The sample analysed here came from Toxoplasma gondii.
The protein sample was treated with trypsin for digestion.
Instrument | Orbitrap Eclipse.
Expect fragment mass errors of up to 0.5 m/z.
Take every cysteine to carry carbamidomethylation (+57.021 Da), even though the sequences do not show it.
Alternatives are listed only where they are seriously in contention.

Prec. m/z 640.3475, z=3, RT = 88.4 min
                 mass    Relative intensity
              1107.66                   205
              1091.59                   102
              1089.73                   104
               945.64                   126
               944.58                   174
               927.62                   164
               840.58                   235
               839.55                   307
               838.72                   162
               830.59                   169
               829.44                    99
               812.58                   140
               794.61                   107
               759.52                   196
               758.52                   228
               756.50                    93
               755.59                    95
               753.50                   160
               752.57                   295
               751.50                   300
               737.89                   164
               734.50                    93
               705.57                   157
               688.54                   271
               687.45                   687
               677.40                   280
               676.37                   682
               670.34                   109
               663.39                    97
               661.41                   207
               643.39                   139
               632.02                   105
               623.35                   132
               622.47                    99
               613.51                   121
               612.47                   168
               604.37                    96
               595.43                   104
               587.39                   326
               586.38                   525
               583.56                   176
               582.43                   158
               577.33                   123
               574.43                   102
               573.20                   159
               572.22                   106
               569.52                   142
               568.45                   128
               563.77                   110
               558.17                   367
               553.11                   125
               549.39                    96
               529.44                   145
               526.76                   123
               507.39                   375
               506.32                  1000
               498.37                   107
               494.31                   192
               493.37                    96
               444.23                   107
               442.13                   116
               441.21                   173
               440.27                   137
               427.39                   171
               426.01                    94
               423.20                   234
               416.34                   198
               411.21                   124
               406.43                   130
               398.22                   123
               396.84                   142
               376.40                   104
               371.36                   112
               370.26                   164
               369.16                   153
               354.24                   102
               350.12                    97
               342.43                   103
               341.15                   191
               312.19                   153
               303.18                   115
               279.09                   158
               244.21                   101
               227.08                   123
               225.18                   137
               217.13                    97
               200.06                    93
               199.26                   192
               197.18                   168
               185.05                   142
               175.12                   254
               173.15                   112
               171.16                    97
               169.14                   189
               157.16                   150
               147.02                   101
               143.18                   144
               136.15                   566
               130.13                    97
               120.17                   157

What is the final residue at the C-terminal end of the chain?
Arginine (R).

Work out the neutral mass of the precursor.
The calculation (m/z − 1.00728) × 3 returns 1918.021 Da.

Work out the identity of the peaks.
175.12 (y1 +R); 303.18 (y2 +Q); 416.34 (y3 +L); 529.44 (y4 +L); 586.38 (y5 +G); 687.45 (y6 +T); 758.52 (y7 +A); 829.44 (y8 +A); 944.58 (y9 +D); 1107.66 (y10 +Y); 143.18 (b2 +AA); 157.16 (y1-H2O); 136.15 (Imm-Y); 688.54 (y6 isotope); 945.64 (y9 isotope)

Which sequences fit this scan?
AASPSSVLVYDAATGLLQR
Reliability: 0.99
Other candidates: none